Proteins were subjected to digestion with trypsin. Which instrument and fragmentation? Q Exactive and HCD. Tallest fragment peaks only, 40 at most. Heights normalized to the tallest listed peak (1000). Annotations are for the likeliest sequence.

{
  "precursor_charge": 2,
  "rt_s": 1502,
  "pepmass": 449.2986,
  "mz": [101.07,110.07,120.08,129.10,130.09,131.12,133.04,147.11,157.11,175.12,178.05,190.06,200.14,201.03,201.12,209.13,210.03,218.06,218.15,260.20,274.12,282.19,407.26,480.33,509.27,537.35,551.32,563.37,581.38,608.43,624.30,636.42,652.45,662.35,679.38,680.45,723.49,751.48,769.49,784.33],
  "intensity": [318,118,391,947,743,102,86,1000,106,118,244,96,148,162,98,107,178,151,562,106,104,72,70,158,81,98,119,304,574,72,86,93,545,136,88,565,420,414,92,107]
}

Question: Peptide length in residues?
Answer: 8 residues.

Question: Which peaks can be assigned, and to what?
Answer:
147.11  y_1 +K
218.15  y_2 +A
480.33  b_4
581.38  b_5 +T
680.45  b_6 +V
751.48  b_7 +A
129.10  y_1-H2O
130.09  y_1-NH3
200.14  y_2-H2O
201.12  y_2-NH3
563.37  b_5-H2O
282.19  b_5-H2O++
652.45  a_6
723.49  a_7

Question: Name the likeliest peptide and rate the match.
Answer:
1. RPLLTVAK (0.99)

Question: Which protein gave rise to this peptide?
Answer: CYTOSOL_AP domain-containing protein (A0A1I8IGV0), residues 413 to 420 (not unique: other genes encoding it, 4).

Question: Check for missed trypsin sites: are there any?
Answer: Missed sites: 0.

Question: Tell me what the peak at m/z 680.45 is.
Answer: m/z 680.45 represents b_6, namely the first 6 residues (RPLLTV), charge 1+.

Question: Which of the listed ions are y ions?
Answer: y1 and y2.